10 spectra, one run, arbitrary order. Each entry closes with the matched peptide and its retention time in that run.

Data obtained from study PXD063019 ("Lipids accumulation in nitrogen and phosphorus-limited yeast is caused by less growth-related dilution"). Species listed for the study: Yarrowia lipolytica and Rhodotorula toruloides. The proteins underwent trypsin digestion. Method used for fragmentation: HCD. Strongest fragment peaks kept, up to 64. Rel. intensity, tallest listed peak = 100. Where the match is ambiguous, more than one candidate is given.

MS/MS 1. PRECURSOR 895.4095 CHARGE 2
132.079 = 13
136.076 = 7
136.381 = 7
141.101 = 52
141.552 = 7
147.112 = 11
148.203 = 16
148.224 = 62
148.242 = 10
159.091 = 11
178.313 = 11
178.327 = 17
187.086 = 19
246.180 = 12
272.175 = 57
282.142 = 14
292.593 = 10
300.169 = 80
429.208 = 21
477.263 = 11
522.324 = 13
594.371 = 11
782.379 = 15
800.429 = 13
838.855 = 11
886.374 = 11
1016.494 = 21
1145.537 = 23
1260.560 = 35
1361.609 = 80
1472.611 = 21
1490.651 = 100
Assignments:
- 147.112: y1
- 246.180: y2
- 522.324: y4
- 800.429: y6
- 1016.494: y8
- 1145.537: y9
- 1260.560: y10
- 1361.609: y11
- 1490.651: y12
- 838.855: y13++
- 300.169: b2
- 429.208: b3
- 272.175: a2
- 136.076: Imm-Y
- 159.091: Imm-W
Likeliest peptide: LWETDEDTYDYLVK
Confidence in the match: confident, 99%
Recorded at 79.8 min

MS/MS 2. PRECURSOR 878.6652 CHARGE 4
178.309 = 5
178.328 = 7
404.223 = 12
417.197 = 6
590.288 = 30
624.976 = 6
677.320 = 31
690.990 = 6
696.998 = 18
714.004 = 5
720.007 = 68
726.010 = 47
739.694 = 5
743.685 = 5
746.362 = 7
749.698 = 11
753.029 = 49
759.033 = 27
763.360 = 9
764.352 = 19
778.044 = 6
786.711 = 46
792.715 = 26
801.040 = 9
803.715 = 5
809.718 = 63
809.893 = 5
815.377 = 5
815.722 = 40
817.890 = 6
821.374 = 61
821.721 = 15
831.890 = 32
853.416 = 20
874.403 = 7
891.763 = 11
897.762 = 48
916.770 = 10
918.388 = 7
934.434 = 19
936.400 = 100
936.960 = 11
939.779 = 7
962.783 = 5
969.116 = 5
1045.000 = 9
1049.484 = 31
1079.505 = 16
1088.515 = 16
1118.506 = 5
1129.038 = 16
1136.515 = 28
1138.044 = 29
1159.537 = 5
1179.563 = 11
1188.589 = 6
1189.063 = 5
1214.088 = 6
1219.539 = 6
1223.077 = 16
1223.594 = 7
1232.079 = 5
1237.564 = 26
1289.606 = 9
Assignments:
- 404.223: y4
- 590.288: y6
- 677.320: y7
- 764.352: y8
- 821.374: y9
- 936.400: y10
- 1049.484: y11
- 1136.515: y12
- 1237.564: y13
- 1289.606: y26++
- 746.362: b8
- 417.197: b9++
- 934.434: b10
- 1088.515: b12
- 763.360: b16++
- 831.890: b17++
- 936.960: b19++
- 624.976: b19+++
- 1045.000: b21++
- 696.998: b21+++
- 726.010: b22+++
- 1138.044: b23++
- 759.033: b23+++
- 792.715: b24+++
- 1232.079: b25++
- 821.721: b25+++
- 897.762: b27+++
- 916.770: b28+++
- 918.388: y10-H2O
- 1118.506: y12-H2O
- 815.377: b9-H2O
- 1079.505: b22-H2O++
- 1129.038: b23-H2O++
- 1179.563: b24-H2O++
- 1223.077: b25-H2O++
- 874.403: prec-NH3++++
Likeliest peptide: RVMSSGGASTPGATHQHPLSESVTSLDGSSGEAASR
Confidence in the match: confident, 99%
Recorded at 37.8 min

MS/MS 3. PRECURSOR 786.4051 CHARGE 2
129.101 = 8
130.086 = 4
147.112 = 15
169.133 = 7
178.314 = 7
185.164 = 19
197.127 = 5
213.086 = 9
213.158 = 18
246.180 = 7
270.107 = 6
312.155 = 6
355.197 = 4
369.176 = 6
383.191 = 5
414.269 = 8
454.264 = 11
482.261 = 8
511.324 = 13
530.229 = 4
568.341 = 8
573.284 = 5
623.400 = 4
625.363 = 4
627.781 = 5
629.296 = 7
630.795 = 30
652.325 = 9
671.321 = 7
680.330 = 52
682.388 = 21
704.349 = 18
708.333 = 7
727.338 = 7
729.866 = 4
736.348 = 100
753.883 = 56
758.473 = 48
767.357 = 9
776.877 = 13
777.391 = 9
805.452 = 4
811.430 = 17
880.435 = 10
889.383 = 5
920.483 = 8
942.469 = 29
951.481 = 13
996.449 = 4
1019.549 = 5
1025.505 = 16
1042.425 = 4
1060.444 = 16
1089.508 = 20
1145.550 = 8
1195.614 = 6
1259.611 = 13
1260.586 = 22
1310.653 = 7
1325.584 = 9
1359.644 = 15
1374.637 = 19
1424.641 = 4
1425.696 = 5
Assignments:
- 147.112: y1
- 652.325: y5
- 767.357: y6
- 880.435: y7
- 951.481: y8
- 1145.550: y10
- 573.284: y10++
- 1260.586: y11
- 630.795: y11++
- 1359.644: y12
- 680.330: y12++
- 729.866: y13++
- 213.158: b2
- 805.452: b8
- 920.483: b9
- 1019.549: b10
- 1425.696: b13
- 129.101: y1-H2O
- 130.086: y1-NH3
- 671.321: y12-H2O++
- 704.349: b13-H2O++
- 185.164: a2
- 777.391: prec-H2O++
Likeliest peptide: LVVDGHAIDVYNEK
Confidence in the match: confident, 99%
Recorded at 50.5 min

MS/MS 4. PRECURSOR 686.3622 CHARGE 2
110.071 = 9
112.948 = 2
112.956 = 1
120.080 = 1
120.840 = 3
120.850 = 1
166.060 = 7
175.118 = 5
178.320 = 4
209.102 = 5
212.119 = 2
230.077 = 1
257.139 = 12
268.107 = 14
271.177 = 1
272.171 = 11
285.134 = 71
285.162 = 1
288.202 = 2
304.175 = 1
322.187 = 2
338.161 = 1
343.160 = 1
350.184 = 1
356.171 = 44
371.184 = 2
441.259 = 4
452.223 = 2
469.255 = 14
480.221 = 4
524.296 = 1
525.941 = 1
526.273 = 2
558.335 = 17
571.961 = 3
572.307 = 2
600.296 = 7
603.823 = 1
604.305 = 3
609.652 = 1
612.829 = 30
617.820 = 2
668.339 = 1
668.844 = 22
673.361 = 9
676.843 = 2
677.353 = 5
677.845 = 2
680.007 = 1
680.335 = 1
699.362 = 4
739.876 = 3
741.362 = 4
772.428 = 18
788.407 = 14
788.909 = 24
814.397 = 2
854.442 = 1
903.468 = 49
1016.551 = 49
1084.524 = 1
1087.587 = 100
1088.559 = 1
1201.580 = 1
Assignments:
- 175.118: y1
- 288.202: y2
- 558.335: y5
- 673.361: y6
- 772.428: y7
- 903.468: y8
- 1016.551: y9
- 1087.587: y10
- 612.829: y11++
- 285.134: b2
- 356.171: b3
- 469.255: b4
- 600.296: b5
- 699.362: b6
- 350.184: b6++
- 814.397: b7
- 1084.524: b10
- 271.177: y2-NH3
- 603.823: y11-H2O++
- 338.161: b3-H2O
- 257.139: a2
- 441.259: a4
- 677.353: prec-H2O++
- 677.845: prec-NH3++
- 209.102: int HA
- 230.077: int DN
- 322.187: int HAI
- 110.071: Imm-H
- 120.080: Imm-F
Likeliest peptide: FHAIMVDNGVLR
Confidence in the match: confident, 99%
Recorded at 55.7 min

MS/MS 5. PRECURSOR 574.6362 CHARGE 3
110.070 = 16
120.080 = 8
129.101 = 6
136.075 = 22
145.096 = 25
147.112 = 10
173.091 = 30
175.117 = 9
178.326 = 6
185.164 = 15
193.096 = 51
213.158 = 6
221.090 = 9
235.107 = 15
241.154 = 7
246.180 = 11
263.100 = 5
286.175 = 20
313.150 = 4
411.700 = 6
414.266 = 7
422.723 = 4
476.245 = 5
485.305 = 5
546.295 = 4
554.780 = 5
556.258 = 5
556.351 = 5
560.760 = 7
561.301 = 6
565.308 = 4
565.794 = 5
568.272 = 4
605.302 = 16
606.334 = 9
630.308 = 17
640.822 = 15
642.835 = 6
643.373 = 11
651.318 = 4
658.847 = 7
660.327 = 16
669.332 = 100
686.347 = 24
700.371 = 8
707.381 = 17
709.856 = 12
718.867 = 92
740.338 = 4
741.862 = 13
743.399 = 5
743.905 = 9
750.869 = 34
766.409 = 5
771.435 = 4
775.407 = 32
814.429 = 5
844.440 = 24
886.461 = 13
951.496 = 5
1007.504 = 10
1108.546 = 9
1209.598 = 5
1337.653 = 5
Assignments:
- 175.117: y1
- 606.334: y5
- 707.381: y6
- 844.440: y7
- 422.723: y7++
- 1007.504: y8
- 1108.546: y9
- 554.780: y9++
- 1209.598: y10
- 605.302: y10++
- 640.822: y11++
- 1337.653: y12
- 669.332: y12++
- 718.867: y13++
- 775.407: y14++
- 173.091: b2
- 286.175: b3
- 660.327: y12-H2O++
- 709.856: y13-H2O++
- 766.409: y14-H2O++
- 145.096: a2
- 185.164: int IV-CO
- 213.158: int IV
- 110.070: Imm-H
- 120.080: Imm-F
- 136.075: Imm-Y
Likeliest peptide: TAIVGATTYHTFNGLR
Confidence in the match: confident, 99%
Recorded at 51.9 min

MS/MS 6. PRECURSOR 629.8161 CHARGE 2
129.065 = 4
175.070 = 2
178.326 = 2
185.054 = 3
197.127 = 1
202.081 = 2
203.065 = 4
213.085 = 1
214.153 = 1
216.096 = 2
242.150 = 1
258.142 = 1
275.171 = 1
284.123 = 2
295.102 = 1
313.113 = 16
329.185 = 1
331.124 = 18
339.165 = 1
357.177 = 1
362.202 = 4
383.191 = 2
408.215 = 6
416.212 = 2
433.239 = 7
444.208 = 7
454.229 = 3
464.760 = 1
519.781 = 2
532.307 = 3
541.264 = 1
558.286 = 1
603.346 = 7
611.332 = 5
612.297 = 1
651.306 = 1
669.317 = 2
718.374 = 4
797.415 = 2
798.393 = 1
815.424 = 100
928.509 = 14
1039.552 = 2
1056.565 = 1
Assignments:
- 275.171: y2
- 362.202: y3
- 433.239: y4
- 532.307: y5
- 603.346: y6
- 718.374: y7
- 815.424: y8
- 408.215: y8++
- 928.509: y9
- 464.760: y9++
- 1056.565: y10
- 203.065: b2
- 331.124: b3
- 444.208: b4
- 541.264: b5
- 258.142: y2-NH3
- 416.212: y4-NH3
- 797.415: y8-H2O
- 798.393: y8-NH3
- 1039.552: y10-NH3
- 519.781: y10-H2O++
- 185.054: b2-H2O
- 313.113: b3-H2O
- 175.070: a2
- 213.085: int PD
- 214.153: int QL-CO
- 216.096: int SQ
- 242.150: int QL
- 284.123: int PDA
- 357.177: int DAVA
- 383.191: int PDAV
- 454.229: int QLPD
Likeliest peptide: DSQLPDAVASQK
Confidence in the match: confident, 99%
Recorded at 35.5 min

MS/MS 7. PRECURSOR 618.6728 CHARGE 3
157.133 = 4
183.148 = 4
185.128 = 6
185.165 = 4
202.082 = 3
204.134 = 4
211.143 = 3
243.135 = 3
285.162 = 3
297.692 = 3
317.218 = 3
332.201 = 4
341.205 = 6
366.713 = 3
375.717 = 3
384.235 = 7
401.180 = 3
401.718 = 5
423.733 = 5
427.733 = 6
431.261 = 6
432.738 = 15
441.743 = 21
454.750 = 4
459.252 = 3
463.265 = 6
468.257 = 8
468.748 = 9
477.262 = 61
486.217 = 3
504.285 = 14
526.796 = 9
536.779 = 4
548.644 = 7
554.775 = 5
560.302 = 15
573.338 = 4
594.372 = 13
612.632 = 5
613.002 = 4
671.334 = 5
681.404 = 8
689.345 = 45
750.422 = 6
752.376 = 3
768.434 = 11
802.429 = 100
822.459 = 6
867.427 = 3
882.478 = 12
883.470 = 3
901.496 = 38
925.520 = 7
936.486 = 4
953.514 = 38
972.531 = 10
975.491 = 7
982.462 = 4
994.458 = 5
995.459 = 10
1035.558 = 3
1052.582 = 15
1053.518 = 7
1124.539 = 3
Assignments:
- 204.134: y2
- 317.218: y3
- 431.261: y4
- 560.302: y5
- 689.345: y6
- 802.429: y7
- 401.718: y7++
- 901.496: y8
- 972.531: y9
- 384.235: b3
- 594.372: b5
- 297.692: b5++
- 681.404: b6
- 341.205: b6++
- 768.434: b7
- 882.478: b8
- 441.743: b8++
- 953.514: b9
- 477.262: b9++
- 1052.582: b10
- 526.796: b10++
- 671.334: y6-H2O
- 332.201: b6-H2O++
- 750.422: b7-H2O
- 375.717: b7-H2O++
- 432.738: b8-H2O++
- 936.486: b9-NH3
- 468.257: b9-H2O++
- 468.748: b9-NH3++
- 1035.558: b10-NH3
- 925.520: a9
- 613.002: prec-NH3+++
- 183.148: int PL-CO
- 202.082: int SN
- 211.143: int PL
- 243.135: int IE
- 486.217: int IEEN
Likeliest peptide: QRVPLSSNAVIEENLGK
Confidence in the match: confident, 99%
Recorded at 52.3 min

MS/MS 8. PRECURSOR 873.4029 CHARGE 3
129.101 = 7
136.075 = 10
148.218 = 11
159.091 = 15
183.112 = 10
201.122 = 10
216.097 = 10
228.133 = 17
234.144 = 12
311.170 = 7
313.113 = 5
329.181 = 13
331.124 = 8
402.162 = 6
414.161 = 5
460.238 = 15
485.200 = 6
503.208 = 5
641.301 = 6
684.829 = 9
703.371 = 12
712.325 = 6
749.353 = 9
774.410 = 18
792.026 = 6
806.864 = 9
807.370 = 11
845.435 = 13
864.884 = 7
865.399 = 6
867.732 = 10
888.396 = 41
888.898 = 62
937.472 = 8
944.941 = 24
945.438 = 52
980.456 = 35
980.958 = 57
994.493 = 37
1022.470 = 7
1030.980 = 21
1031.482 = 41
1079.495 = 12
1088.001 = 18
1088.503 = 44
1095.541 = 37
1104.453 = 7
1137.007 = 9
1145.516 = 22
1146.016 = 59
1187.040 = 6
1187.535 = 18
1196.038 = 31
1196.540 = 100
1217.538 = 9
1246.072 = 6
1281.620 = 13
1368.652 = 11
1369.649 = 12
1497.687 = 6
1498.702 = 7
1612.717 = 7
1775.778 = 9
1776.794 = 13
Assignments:
- 234.144: y2
- 460.238: y4
- 703.371: y6
- 774.410: y7
- 937.472: y8
- 994.493: y9
- 1095.541: y10
- 1281.620: y11
- 1368.652: y12
- 684.829: y12++
- 1497.687: y13
- 749.353: y13++
- 1612.717: y14
- 806.864: y14++
- 1775.778: y15
- 888.396: y15++
- 944.941: y16++
- 980.456: y17++
- 1030.980: y18++
- 1088.001: y19++
- 1145.516: y20++
- 1196.038: y21++
- 228.133: b3
- 329.181: b4
- 129.101: y1-H2O
- 1022.470: y18-NH3++
- 1079.495: y19-NH3++
- 1137.007: y20-NH3++
- 1187.040: y21-H2O++
- 1187.535: y21-NH3++
- 311.170: b4-H2O
- 712.325: b8-H2O
- 867.732: prec-NH3+++
- 183.112: int VT-H2O
- 201.122: int VT
- 216.097: int NT
- 313.113: int TDN-H2O
- 331.124: int TDN
- 402.162: int DNTA
- 136.075: Imm-Y
- 159.091: Imm-W
- 807.370: y14++ 13C
- 888.898: y15++ 13C
- 945.438: y16++ 13C
- 980.958: y17++ 13C
- 1031.482: y18++ 13C
- 1088.503: y19++ 13C
- 1146.016: y20++ 13C
- 1369.649: y12 13C
- 1498.702: y13 13C
- 1776.794: y15 13C
Likeliest peptide: AGVTDNTAIYDESWTGYASRPESK
Confidence in the match: confident, 99%
Recorded at 56.4 min

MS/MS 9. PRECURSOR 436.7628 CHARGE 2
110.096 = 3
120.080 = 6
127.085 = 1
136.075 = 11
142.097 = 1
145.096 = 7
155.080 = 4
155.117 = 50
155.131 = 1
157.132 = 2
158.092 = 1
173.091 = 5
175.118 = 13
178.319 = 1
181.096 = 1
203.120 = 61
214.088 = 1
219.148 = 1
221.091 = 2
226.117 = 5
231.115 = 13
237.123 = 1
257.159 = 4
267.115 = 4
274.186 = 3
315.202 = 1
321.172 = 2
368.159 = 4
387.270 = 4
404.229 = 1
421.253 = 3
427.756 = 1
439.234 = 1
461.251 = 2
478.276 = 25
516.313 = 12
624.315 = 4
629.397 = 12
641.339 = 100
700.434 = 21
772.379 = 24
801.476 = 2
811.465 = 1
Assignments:
- 175.118: y1
- 274.186: y2
- 387.270: y3
- 516.313: y4
- 629.397: y5
- 315.202: y5++
- 700.434: y6
- 801.476: y7
- 173.091: b2
- 158.092: y1-NH3
- 257.159: y2-NH3
- 155.080: b2-H2O
- 226.117: b3-H2O
- 145.096: a2
- 427.756: prec-H2O++
Likeliest peptide: ATALELVR
Confidence in the match: confident, 99%
Recorded at 47.4 min

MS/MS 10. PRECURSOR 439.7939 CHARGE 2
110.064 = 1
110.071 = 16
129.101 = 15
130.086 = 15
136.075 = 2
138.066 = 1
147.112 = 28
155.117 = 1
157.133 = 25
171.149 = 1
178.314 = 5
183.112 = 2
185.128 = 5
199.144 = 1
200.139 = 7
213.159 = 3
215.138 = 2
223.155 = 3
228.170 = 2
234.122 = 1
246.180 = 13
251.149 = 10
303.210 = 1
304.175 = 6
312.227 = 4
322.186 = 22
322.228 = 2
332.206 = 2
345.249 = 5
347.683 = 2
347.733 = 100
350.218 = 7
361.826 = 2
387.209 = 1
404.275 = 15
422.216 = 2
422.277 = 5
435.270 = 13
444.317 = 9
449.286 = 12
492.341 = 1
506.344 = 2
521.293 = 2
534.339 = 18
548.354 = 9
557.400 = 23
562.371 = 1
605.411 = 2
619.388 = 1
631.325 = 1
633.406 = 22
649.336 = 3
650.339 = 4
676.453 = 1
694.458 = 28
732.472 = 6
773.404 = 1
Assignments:
- 147.112: y1
- 246.180: y2
- 345.249: y3
- 444.317: y4
- 557.400: y5
- 694.458: y6
- 347.733: y6++
- 404.275: y7++
- 185.128: b2
- 322.186: b3
- 435.270: b4
- 534.339: b5
- 633.406: b6
- 732.472: b7
- 129.101: y1-H2O
- 130.086: y1-NH3
- 228.170: y2-H2O
- 304.175: b3-H2O
- 157.133: a2
- 506.344: a5
- 605.411: a6
- 171.149: int VV-CO
- 199.144: int VV
- 213.159: int LV
- 223.155: int LH-CO
- 251.149: int LH
- 312.227: int LVV
- 350.218: int HLV
- 449.286: int HLVV
- 110.071: Imm-H
Likeliest peptide: ALHLVVVK
Confidence in the match: confident, 99%
Recorded at 44.7 min